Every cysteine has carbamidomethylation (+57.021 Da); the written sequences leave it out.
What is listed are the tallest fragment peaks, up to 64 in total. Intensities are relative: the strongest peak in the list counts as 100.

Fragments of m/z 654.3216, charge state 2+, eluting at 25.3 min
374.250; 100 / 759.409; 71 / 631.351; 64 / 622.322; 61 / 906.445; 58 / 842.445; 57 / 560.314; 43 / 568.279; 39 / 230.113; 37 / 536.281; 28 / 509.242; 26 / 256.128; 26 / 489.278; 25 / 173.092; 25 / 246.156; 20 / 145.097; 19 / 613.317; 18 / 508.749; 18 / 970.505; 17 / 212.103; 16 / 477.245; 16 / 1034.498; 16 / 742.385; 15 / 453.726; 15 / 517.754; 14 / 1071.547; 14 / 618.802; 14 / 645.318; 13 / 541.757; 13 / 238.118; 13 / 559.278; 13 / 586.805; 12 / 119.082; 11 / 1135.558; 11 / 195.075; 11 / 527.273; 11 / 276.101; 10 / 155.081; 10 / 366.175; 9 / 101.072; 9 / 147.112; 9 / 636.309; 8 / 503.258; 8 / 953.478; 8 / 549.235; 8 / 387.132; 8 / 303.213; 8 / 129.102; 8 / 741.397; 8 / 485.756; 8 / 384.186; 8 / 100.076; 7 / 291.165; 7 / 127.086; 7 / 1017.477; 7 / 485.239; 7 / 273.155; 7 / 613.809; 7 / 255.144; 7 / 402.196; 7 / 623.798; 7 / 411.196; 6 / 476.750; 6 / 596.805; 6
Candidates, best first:
* ATTQM[Oxidation]QAADARK 0.99
Modifications: oxidation on M5
Elemental formula: C51H90N18O20S
Theoretical neutral mass: 1306.6299 Da
Precursor error: -1.0 ppm
Precursor neutral mass: 1306.629 Da
Marked peaks:
y1: 147.112
y2: 303.213
y3: 374.250
y4: 489.278
y5: 560.314
y6: 631.351
y7: 759.409
y8: 906.445
y8²⁺: 453.726
y9: 1034.498
y9²⁺: 517.754
y10: 1135.558
y10²⁺: 568.279
y11²⁺: 618.802
b2: 173.092
b4: 402.196
b5: 549.235
y1-H2O: 129.102
y7-H2O: 741.397
y7-NH3: 742.385
y8-CH4SO: 842.445
y9-CH4SO: 970.505
y9-NH3: 1017.477
y9-CH4SO²⁺: 485.756
y9-H2O²⁺: 508.749
y9-NH3²⁺: 509.242
y10-CH4SO: 1071.547
y10-CH4SO²⁺: 536.281
y10-H2O²⁺: 559.278
y11-CH4SO²⁺: 586.805
b2-H2O: 155.081
b3-H2O: 256.128
b4-H2O: 384.186
a2: 145.097
parent-CH4SO²⁺: 622.322
parent-H2O²⁺: 645.318
int TQ-H2O: 212.103
int TQ: 230.113
int QM[Oxidation]: 276.101
Q immonium: 101.072

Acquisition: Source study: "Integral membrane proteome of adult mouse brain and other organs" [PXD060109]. Material from Mus musculus was analysed. Sample details: genotype: wild type; material: intestine; extract: integral membrane fraction (carbonate-extracted); time: adult. Proteins were cut into peptides with trypsin.